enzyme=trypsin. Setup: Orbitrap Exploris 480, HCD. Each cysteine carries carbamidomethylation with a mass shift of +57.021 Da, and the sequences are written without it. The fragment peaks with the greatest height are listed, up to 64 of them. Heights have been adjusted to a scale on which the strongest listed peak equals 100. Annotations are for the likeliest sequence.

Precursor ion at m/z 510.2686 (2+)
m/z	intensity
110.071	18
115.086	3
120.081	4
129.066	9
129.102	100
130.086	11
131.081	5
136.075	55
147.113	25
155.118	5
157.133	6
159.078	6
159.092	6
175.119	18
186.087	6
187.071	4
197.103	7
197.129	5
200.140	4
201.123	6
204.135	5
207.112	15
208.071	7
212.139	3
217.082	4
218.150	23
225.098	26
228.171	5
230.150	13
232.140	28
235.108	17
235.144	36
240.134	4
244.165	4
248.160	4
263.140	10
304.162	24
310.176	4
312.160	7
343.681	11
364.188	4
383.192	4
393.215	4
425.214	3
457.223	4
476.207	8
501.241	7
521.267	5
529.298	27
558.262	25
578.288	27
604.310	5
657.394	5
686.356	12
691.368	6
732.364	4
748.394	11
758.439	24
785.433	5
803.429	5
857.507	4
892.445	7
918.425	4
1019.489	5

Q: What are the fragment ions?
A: y1 +R 175.12 | y2 +G 232.14 | y5 +PGN[Deamidated] 501.24 | y6 +G 558.26 | y7 +K 686.36 | y7++ 343.68 | y8 +V 785.43 | y8++ 393.22 | b2 +AY 235.11 | a2 207.11 | imm. Y 136.08

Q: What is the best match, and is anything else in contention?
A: {"AYVKGPGN[Deamidated]GR": 0.95}

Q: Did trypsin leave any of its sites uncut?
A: 1: after K4.

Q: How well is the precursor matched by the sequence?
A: The deviation from the calculated m/z of 510.2671 is +3.0 ppm.

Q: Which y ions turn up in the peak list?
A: y1, y2, y5, y6, y7 and y8.

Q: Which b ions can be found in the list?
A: b2.